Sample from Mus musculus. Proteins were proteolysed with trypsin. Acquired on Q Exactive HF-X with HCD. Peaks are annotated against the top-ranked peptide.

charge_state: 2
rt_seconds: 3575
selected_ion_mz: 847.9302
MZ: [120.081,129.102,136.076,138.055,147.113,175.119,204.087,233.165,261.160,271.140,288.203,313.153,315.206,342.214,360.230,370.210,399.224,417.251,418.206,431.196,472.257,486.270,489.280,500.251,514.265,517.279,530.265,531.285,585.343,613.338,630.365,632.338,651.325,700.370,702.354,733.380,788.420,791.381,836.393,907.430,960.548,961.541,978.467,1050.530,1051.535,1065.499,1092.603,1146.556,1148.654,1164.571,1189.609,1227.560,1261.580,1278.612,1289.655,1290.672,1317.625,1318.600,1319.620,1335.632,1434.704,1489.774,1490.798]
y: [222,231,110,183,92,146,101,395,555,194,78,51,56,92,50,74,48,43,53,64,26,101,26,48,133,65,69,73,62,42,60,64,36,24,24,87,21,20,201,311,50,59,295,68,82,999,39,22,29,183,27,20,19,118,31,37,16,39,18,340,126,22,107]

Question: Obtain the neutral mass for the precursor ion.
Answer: Subtract 1.00728 from the m/z and multiply the result by 2: 1693.846 Da.

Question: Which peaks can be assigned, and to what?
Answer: 175.12: y1+; 288.20: y2+; 632.34: y5+; 733.38: y6+; 836.39: y7+; 907.43: y8+; 978.47: y9+; 1065.50: y10+; 1164.57: y11+; 1335.63: y13+; 1434.70: y14+; 791.38: y15++; 261.16: b2+; 360.23: b3+; 417.25: b4+; 531.29: b5+; 630.37: b6+; 788.42: b8+; 1278.61: b13+; 1146.56: y11-H2O+; 1317.63: y13-H2O+; 1318.60: y13-NH3+; 342.21: b3-H2O+; 514.27: b5-NH3+; 613.34: b6-NH3+; 700.37: b7-NH3+; 1261.58: b13-NH3+; 233.17: a2+; 271.14: internal VGN; 370.21: internal VGNV; 418.21: internal FVGN; 120.08: Imm-F

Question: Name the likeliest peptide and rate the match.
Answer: IFVGNVSAACTSQELR (confidence 99%)

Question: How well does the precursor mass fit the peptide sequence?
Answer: Compared with the calculated m/z (847.9302), the error amounts to +0.1 ppm.

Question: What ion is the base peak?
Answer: m/z 1065.499 is labelled y10+, which refers to the last 10 residues (SAACTSQELR), charge 1+.